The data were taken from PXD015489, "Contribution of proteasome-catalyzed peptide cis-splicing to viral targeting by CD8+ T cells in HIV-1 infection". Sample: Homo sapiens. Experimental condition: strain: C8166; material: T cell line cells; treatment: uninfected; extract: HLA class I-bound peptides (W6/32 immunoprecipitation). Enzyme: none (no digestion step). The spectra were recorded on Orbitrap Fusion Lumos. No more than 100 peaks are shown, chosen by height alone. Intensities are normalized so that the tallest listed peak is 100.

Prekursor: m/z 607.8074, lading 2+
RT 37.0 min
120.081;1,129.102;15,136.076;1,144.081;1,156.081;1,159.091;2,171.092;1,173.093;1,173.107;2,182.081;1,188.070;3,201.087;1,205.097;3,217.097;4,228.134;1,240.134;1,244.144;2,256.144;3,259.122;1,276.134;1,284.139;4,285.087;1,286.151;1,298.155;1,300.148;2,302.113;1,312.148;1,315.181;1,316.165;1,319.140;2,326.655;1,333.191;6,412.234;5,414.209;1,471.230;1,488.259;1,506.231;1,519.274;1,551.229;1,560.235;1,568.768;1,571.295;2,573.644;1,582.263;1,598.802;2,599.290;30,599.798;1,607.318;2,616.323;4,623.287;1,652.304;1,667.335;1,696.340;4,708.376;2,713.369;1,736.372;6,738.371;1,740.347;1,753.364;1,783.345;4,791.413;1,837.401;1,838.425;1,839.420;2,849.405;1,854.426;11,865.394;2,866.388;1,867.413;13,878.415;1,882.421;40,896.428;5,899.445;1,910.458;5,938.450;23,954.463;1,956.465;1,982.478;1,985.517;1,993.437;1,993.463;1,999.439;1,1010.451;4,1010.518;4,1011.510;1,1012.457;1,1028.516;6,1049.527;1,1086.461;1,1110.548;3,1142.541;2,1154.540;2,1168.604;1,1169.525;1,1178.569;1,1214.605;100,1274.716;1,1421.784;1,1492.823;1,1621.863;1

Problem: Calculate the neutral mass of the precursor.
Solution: 1213.600 Da, where the mass equals 2 times (m/z − 1.00728).

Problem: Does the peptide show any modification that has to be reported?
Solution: No, none.

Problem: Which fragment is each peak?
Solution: 205.10 y1 +W, 333.19 y2 +K, 519.27 y3 +W, 616.32 y4 +P, 286.15 b2 +RE, 414.21 b3 +Q, 471.23 b4 +G, 599.29 b5 +Q, 300.15 b5 2+, 696.34 b6 +P, 882.42 b7 +W, 1010.52 b8 +K, 315.18 y2-H2O, 316.17 y2-NH3, 582.26 b5-NH3, 865.39 b7-NH3, 571.30 a5, 854.43 a7, 598.80 precursor-H2O 2+, 1214.61 precursor, 412.23 int. PWK, 159.09 imm(W)

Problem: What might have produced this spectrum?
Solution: REQGQPWKW (confident)
Another precursor seems to contribute: KEQEHMINW (2+, m/z 607.79): 319.14 y2, 652.30 b5, 783.35 b6, 896.43 b7, 1086.46 y8